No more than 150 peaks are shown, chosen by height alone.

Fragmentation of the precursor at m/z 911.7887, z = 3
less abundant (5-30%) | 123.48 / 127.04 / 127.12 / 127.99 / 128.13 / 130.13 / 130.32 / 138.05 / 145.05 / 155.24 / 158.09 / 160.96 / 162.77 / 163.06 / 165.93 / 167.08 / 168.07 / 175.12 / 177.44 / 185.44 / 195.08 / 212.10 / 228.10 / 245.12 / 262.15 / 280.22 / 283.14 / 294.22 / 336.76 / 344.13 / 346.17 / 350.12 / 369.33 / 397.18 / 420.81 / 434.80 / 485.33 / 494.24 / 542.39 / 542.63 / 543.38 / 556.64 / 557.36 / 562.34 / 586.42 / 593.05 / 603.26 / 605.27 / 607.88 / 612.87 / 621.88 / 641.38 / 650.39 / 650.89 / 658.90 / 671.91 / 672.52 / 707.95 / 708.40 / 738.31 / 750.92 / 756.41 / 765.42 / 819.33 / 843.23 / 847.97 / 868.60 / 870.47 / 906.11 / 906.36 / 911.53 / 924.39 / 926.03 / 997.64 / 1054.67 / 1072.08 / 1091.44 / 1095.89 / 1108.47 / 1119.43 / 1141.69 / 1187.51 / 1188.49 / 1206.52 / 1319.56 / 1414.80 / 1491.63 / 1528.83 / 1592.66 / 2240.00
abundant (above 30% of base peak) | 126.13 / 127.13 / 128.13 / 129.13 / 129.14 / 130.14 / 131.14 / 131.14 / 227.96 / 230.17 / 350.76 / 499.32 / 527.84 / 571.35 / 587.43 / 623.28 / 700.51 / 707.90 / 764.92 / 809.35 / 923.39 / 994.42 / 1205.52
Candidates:
  [TMT6plex]-K[TMT6plex]LPAEGSTGDNPNANADEMTSR - near certain
PTMs: a TMT 6/10/11-plex tag on the N-terminus and a TMT 6/10/11-plex tag on K1
Molecular formula: C106[13C]8H187N31[15N]2O42S
Monoisotopic mass: 2732.3441 Da
Precursor mass error: +0.1 ppm
Intensity explained: 78%
Backbone bonds with an ion: 19 of 21
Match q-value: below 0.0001
Precursor neutral mass: 2732.344 Da
Order not shown by the fragments: P3-A4, M19-T20
Identified fragments:
y1 175.12
y2 262.15
y4 494.24
y5 623.28
y6 738.31
y7 809.35
y8 923.39
y9 994.42
y10 1108.47
y11 1205.52
y11++ 603.26
y12 1319.56
y15 1592.66
b1 587.43
b1++ 294.22
b2 700.51
b2++ 350.76
b4 868.60
b4++ 434.80
b5 997.64
b5++ 499.32
b6 1054.67
b6++ 527.84
b7 1141.69
b7++ 571.35
b8++ 621.88
b9++ 650.39
b10 1414.80
b10++ 707.90
b11 1528.83
b11++ 764.92
b13++ 870.47
y1-NH3 158.09
y2-NH3 245.12
y3-NH3 346.17
y5-H2O 605.27
y8-NH3 906.36
y10-NH3 1091.44
y11-H2O 1187.51
y11-NH3 1188.49
b7-H2O++ 562.34
b8-H2O++ 612.87
b9-H2O++ 641.38
b11-NH3++ 756.41
a2 672.52
prec-NH3+++ 906.11
int(NP) 212.10
int(PNA) 283.14
int(NPNA) 397.18
intact tag 230.17
reporter ion 126.13
reporter ion 127.12
reporter ion 127.13
reporter ion 128.13
reporter ion 128.13
reporter ion 129.13
reporter ion 129.14
reporter ion 130.13
reporter ion 130.14
reporter ion 131.14
reporter ion 131.14
b9++ 13C 650.89
b10++ 13C 708.40
b11++ 13C 765.42
y8 13C 924.39
y11 13C 1206.52

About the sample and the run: Sample origin: Drosophila melanogaster. The sample: material: embryos; time: 18-24 h after egg laying; extract: anti-HA immunoprecipitation; mixed conditions: BRWD3-HA IP and Oregon-R control IP, 3 replicates each. Protease used: trypsin. Spectra were acquired by HCD fragmentation; the instrument was Orbitrap Fusion.